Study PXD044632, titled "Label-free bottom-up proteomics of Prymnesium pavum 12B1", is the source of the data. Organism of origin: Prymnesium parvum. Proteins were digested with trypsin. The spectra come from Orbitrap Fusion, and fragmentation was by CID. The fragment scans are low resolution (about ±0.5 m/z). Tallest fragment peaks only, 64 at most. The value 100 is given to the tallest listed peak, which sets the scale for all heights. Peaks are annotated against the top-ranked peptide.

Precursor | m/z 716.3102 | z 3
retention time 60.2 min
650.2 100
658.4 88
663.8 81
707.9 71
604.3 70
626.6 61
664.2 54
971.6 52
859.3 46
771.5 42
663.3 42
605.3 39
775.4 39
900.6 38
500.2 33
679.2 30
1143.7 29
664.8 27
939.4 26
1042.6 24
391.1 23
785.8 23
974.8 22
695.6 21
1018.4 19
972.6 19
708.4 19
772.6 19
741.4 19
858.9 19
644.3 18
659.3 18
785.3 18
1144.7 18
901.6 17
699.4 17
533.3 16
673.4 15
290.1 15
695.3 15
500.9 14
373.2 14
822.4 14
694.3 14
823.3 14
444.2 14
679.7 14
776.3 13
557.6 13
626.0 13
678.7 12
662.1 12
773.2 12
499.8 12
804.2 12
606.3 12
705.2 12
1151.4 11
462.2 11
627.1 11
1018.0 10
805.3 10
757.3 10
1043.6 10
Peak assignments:
- 663.8: y12++
- 604.3: y5
- 500.2: y9++
- 741.4: y6
- 858.9: y15++
- 785.3: y14++
- 822.4: b7
- 694.3: b6
- 557.6: y10++
- 804.2: b7-H2O
First choice: ISAC(cam)M(ox)DQPDDSGLHPFQGR
ID confidence: fairly high
Next best: none
Mass error: -5.6 ppm | Share of listed intensity explained: 18% | Organism: Prymnesium parvum | Precursor neutral mass: 2145.909 Da